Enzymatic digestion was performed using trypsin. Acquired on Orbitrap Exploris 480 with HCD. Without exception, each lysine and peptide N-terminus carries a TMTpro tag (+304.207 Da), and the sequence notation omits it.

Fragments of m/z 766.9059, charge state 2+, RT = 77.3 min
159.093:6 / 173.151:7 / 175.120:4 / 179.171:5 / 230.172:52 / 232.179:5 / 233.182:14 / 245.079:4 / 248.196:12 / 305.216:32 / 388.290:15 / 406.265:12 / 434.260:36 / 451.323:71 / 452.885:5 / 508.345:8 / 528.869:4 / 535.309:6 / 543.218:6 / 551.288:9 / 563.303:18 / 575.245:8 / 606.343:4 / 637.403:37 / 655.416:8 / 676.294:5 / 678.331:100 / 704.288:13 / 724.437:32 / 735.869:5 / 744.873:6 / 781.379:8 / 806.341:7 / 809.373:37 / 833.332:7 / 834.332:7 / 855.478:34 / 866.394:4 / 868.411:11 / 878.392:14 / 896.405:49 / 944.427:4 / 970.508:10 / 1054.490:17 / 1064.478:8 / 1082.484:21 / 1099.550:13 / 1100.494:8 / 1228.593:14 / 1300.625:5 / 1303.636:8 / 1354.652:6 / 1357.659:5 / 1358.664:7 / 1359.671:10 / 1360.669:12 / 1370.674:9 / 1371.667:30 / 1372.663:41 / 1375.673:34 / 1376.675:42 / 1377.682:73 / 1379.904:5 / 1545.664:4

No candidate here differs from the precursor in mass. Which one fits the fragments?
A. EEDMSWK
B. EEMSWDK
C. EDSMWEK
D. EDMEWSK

EEDMSWK (A). Per candidate, the matched b and y ions number 12 for A, 7 for B, 4 for C and 6 for D.

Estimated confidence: 0.99
Annotation: 159.09 (W immonium), 245.08 (internal-ED), 305.22 (tag ion), 406.27 (a1), 434.26 (b1), 451.32 (y1), 535.31 (a2), 563.30 (b2), 637.40 (y2), 678.33 (b3), 724.44 (y3), 781.38 (a4), 809.37 (b4), 855.48 (y4), 868.41 (a5), 878.39 (b5-H2O), 896.41 (b5), 970.51 (y5), 1054.49 (a6), 1064.48 (b6-H2O), 1082.48 (b6), 1099.55 (y6)